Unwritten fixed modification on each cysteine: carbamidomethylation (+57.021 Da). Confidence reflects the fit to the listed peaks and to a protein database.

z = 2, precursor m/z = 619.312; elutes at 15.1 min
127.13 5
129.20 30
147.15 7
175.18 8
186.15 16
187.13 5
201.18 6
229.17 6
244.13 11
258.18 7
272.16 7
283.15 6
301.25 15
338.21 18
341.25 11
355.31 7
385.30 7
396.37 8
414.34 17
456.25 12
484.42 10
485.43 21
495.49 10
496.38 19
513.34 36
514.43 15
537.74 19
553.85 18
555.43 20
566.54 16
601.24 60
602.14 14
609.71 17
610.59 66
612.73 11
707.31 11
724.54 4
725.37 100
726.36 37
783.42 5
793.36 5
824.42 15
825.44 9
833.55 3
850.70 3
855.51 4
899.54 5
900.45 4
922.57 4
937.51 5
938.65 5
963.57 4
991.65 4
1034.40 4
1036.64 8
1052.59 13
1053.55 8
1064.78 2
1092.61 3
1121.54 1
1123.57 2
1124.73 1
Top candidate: GKDLVPGDDHGK
Assignment confidence: 99%
Molecular formula: C52H84N16O19 | Matched intensity: 58% | Backbone bonds with an ion: 7 of 11 | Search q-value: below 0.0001 | Stretches of unproven order: G1-K2, P6-D8, H10-G11
Annotated peaks: 725.37 (y7) | 610.59 (precursor-H2O²⁺) | 726.36 (y7 13C) | 513.34 (b5) | 129.20 (y1-H2O) | 485.43 (a5) | 496.38 (b5-NH3) | 414.34 (b4) | 186.15 (b2) | 514.43 (b5 13C) | 824.42 (y8) | 301.25 (b3) | 1052.59 (y10) | 456.25 (y4) | 341.25 (y3) | 707.31 (y7-H2O) | 825.44 (y8 13C) | 396.37 (b4-H2O) | 1053.55 (y10 13C) | 147.15 (y1) | 283.15 (b3-H2O) | 937.51 (y9)

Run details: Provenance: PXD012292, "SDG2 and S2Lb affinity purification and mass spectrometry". Biological source: Arabidopsis thaliana. Sample conditions: material: seedlings; time: 10 days old. Digested with trypsin. These spectra were measured on Orbitrap Fusion. MS2 resolution: low (0.5 m/z tolerance).